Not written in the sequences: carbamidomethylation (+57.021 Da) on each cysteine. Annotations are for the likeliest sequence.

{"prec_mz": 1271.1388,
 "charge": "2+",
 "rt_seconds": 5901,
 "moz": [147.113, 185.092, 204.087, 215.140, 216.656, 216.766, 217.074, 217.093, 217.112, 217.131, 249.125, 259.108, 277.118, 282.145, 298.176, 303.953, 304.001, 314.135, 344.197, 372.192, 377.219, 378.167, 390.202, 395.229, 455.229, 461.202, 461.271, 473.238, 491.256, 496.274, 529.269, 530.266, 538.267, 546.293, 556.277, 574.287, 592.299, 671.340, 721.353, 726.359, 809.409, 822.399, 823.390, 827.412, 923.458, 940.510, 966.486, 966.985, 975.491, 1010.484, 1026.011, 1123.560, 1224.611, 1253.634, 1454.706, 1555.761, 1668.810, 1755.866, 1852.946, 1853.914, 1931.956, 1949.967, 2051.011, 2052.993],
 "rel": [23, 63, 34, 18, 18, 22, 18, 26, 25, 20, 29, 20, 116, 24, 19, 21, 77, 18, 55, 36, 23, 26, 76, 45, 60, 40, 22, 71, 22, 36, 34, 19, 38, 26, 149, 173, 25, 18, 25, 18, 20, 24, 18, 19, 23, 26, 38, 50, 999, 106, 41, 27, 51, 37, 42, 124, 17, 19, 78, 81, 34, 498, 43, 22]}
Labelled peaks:
* 147.11 = y1
* 461.27 = y4
* 721.35 = y6
* 822.40 = y7
* 923.46 = y8
* 1010.48 = y9
* 1123.56 = y10
* 1224.61 = y11
* 1454.71 = y13
* 1555.76 = y14
* 1668.81 = y15
* 1755.87 = y16
* 1852.95 = y17
* 1949.97 = y18
* 975.49 = y18^2
* 2051.01 = y19
* 1026.01 = y19^2
* 277.12 = b2
* 390.20 = b3
* 491.26 = b4
* 592.30 = b5
* 1931.96 = y18-H2O
* 966.49 = y18-H2O^2
* 966.99 = y18-NH3^2
* 259.11 = b2-H2O
* 372.19 = b3-H2O
* 473.24 = b4-H2O
* 574.29 = b5-H2O
* 671.34 = b6-H2O
* 249.13 = a2
* 185.09 = int PS
* 215.14 = int LT
* 282.15 = int PPS
* 298.18 = int PSI
* 395.23 = int PPSI
* 496.27 = int PPSIT
Matches:
- EFLTTPPSITTETISTTMENSLK 99%
Modifications: none
Molecular formula: C110H181N25O41S
Mass error: +2.5 ppm
Share of listed intensity explained: 76%
Bond coverage: 17 of 22
Protein's organism: Bos taurus

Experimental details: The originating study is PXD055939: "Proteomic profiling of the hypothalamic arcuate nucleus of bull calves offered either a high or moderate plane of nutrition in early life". The material is from Bos taurus. Tissue homogenised with beads, protein extracted and digested with the PreOmics iST kit; peptides in 3% acetonitrile/0.1% formic acid analysed by label-free nanoLC-MS/MS on an M-Class UPLC coupled to a Q Exactive HF-X; MaxQuant/Andromeda search. Experimental condition: material: hypothalamic arcuate nucleus. Digestion enzyme: trypsin. Frag. method: HCD.